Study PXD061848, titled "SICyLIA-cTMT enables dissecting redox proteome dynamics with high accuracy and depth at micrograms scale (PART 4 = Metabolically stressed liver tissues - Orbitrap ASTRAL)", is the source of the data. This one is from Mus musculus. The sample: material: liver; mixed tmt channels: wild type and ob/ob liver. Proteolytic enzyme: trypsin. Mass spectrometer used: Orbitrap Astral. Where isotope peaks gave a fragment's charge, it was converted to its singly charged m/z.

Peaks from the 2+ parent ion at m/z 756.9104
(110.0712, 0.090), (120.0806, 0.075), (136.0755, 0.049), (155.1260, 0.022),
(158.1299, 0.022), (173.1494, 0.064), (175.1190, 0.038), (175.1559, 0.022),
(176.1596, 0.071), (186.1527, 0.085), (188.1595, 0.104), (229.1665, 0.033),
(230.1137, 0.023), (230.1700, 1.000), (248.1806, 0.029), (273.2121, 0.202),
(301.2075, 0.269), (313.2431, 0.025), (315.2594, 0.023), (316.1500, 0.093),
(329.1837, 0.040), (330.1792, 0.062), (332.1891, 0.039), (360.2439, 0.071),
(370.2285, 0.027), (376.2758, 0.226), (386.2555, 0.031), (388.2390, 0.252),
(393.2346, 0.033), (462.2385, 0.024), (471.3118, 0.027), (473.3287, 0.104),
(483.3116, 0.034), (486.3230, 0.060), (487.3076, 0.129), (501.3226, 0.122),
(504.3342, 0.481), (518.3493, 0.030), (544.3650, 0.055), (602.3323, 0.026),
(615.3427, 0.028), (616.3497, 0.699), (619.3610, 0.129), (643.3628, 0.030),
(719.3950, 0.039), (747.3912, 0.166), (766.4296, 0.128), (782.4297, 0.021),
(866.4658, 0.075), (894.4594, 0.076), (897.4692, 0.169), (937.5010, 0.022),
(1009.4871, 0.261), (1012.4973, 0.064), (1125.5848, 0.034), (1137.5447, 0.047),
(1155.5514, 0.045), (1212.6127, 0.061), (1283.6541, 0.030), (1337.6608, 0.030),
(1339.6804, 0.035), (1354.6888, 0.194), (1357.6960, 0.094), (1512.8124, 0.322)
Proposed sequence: (+229.16)-ASLDMFN(+0.98)QK(+229.16)
Match confidence: high, 99%
Modifications: a TMT 6/10/11-plex tag on the N-terminus, deamidation on N7 and a TMT 6/10/11-plex tag on K9; Elemental formula: C61[13C]8H111N13[15N]2O20S; Monoisotopic mass: 1511.8060 Da; Intensity explained: 78%; Cleavages seen: 8 of 8; Precursor neutral mass: 1511.806 Da; Stretches of unproven order: none
Peak labels: 230.1700 intact tag; 616.3497 b_4; 504.3342 y_2; 1512.8124 precursor; 301.2075 b_1; 1009.4871 b_7; 388.2390 b_2; 376.2758 y_1; 273.2121 a_1; 897.4692 y_5; 747.3912 b_5; 619.3610 y_3; 487.3076 y_2-NH3; 766.4296 y_4; 501.3226 b_3; 473.3287 a_3; 316.1500 int(SLD); 894.4594 b_6; 120.0806 imm. F; 866.4658 a_6; 360.2439 a_2; 1012.4973 y_6; 1212.6127 y_8; 486.3230 y_2-H2O; 1137.5447 b_8; 719.3950 a_5; 1125.5848 y_7; 483.3116 b_3-H2O; 370.2285 b_2-H2O; 602.3323 y_3-NH3